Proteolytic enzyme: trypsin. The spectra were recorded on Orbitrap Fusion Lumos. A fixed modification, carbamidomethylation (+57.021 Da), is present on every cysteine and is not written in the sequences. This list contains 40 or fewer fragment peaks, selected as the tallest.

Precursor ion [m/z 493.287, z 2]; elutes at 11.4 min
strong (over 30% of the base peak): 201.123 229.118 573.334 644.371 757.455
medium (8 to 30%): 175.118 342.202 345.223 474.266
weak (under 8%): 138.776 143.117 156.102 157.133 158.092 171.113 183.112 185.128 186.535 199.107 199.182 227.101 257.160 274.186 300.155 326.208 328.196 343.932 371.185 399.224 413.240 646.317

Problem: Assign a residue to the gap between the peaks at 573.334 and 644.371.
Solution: Delta = 71.037; match: alanine (A) (residue mass 71.037).

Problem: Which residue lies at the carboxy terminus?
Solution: R (arginine).

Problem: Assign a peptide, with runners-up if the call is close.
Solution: DLLAVEAVR (prob. 0.99)

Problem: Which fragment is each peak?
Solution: 644.371 -> y6, 201.123 -> a2, 757.455 -> y7, 573.334 -> y5, 229.118 -> b2, 474.266 -> y4, 342.202 -> b3, 345.223 -> y3, 175.118 -> y1, 185.128 -> LA internal, 157.133 -> LA-CO internal, 413.240 -> b4, 300.155 -> AVE internal, 257.160 -> y2-NH3, 274.186 -> y2, 143.117 -> AV-CO internal, 328.196 -> y3-NH3, 158.092 -> y1-NH3, 171.113 -> AV internal, 399.224 -> VEAV internal

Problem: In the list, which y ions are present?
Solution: y1, y2, y3, y4, y5, y6 and y7.

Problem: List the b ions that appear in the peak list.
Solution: b2, b3 and b4.

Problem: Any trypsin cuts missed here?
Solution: Zero.